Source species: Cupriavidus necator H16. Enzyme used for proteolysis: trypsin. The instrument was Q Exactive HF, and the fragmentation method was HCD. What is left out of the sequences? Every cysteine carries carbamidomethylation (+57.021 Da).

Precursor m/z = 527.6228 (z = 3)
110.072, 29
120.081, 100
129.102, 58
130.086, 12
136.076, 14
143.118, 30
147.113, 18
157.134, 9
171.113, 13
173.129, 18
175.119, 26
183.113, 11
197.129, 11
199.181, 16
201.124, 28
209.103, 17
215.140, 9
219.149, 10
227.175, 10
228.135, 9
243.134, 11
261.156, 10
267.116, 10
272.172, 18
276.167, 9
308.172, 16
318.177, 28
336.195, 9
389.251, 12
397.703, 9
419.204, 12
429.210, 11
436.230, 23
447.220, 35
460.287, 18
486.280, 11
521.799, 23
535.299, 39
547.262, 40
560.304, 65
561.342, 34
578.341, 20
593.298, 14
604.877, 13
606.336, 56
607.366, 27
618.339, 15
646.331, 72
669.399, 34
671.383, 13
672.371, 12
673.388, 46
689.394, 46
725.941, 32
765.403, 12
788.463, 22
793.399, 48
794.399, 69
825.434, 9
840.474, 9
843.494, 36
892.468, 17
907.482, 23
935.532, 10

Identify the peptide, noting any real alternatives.
RFDQVFVQTALTR
Chance of being right: 0.99

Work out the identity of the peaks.
- immonium F, 120.081
- y1, 175.119
- y2, 276.167
- y6-H2O^2, 336.195
- y3, 389.251
- b3, 419.204
- y4, 460.287
- b4, 547.262
- a5, 618.339
- b5, 646.331
- y6-H2O, 671.383
- y6-NH3, 672.371
- y6, 689.394
- a6, 765.403
- y7, 788.463
- b6, 793.399
- b7, 892.468
- y8, 935.532
Probably mixed in: AHVAGVAMGLILEGNK [z=3] - y1 147.113, b2 209.103, y2 261.156, b3 308.172, y3 318.177, b5 436.230, y4 447.220, b6 535.299, y5 560.304, b7 606.336, y6 673.388, b9 794.399, y8 843.494, b10 907.482